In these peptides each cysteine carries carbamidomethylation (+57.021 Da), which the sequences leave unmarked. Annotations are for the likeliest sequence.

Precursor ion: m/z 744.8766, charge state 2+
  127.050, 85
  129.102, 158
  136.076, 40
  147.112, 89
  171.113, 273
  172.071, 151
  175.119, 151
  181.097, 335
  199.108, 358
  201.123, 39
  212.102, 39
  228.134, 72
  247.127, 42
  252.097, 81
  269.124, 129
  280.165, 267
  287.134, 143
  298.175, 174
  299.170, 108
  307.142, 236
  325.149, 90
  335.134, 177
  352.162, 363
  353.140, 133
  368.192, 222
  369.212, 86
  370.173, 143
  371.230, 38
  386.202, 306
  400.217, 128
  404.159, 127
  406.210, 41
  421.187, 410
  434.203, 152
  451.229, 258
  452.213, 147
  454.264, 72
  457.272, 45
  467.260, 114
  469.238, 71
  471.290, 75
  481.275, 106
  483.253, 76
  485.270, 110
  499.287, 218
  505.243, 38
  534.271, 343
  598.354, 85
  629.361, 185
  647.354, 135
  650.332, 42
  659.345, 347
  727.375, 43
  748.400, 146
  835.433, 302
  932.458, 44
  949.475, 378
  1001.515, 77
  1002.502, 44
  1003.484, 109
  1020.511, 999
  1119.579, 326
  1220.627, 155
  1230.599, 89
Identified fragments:
- 147.112: y1 +K
- 307.142: y2 +C
- 421.187: y3 +N
- 534.271: y4 +L
- 647.354: y5 +L
- 748.400: y6 +T
- 835.433: y7 +S
- 949.475: y8 +N
- 1020.511: y9 +A
- 1119.579: y10 +V
- 1220.627: y11 +T
- 659.345: y12^2 +P
- 172.071: b2 +GN
- 269.124: b3 +P
- 370.173: b4 +T
- 469.238: b5 +V
- 129.102: y1-18
- 404.159: y3-17
- 932.458: y8-17
- 1002.502: y9-18
- 1003.484: y9-17
- 650.332: y12-18^2
- 252.097: b3-17
- 352.162: b4-18
- 451.229: b5-18
- 452.213: b5-17
- 171.113: int VA
- 181.097: int PT-18
- 199.108: int PT
- 201.123: int TV
- 212.102: int NP
- 228.134: int LN
- 280.165: int PTV-18
- 298.175: int PTV
- 369.212: int PTVA
- 386.202: int TVAN
- 483.253: int PTVAN
Hits:
  GNPTVANSTLLNCK, 0.99
Mods: only the fixed ones
Intensity explained: 73%
Backbone bonds with an ion: 12 of 13
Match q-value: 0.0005
Cleavage: one end was not made by the enzyme

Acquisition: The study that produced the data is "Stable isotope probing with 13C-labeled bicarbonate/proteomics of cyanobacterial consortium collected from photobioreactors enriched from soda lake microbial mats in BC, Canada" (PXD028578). The sample is from Phormidium sp. OSCR. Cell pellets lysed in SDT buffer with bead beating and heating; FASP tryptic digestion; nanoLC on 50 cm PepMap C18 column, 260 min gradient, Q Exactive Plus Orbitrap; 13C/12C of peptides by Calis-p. Recorded for this sample: material: cell pellet; treatment: 13C-bicarbonate (2% 13C); setting: stirred photobioreactor, 16:8 h light:dark. Digestion was done with trypsin. The technique used to fragment the peptides was HCD.